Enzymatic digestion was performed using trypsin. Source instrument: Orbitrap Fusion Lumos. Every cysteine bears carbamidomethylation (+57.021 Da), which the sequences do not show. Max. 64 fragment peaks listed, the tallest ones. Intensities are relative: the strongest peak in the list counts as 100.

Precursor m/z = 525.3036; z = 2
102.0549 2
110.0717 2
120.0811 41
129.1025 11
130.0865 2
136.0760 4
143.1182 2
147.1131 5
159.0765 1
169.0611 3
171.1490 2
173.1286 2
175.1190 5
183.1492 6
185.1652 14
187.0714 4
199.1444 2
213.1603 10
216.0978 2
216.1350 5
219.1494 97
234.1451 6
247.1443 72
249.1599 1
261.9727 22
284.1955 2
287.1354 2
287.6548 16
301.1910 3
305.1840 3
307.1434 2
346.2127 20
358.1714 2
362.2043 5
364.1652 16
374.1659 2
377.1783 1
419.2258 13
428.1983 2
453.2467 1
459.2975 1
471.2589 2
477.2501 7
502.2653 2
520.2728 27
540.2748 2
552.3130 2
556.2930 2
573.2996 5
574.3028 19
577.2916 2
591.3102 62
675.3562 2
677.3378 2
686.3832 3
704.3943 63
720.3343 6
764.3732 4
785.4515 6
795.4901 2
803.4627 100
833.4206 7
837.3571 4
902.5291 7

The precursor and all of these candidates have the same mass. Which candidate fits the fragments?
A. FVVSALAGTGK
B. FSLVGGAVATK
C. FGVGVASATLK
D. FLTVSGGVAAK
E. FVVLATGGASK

The answer is FVVLATGGASK, option E. The b and y ions that match come to 8 for A, 2 for B, 2 for C, 3 for D and 13 for E.

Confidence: very strong
Ion assignments: {"147.1131": "y1", "234.1451": "y2", "305.1840": "y3", "362.2043": "y4", "419.2258": "y5", "520.2728": "y6", "591.3102": "y7", "704.3943": "y8", "803.4627": "y9", "902.5291": "y10", "247.1443": "b2", "346.2127": "b3", "459.2975": "b4", "129.1025": "y1-18", "130.0865": "y1-17", "216.1350": "y2-18", "502.2653": "y6-18", "573.2996": "y7-18", "686.3832": "y8-18", "785.4515": "y9-18", "219.1494": "a2", "159.0765": "int. TG", "171.1490": "int. VV-28", "185.1652": "int. VL-28", "199.1444": "int. VV", "213.1603": "int. VL", "216.0978": "int. TGG", "284.1955": "int. VLA", "287.1354": "int. ATGG", "120.0811": "immonium F"}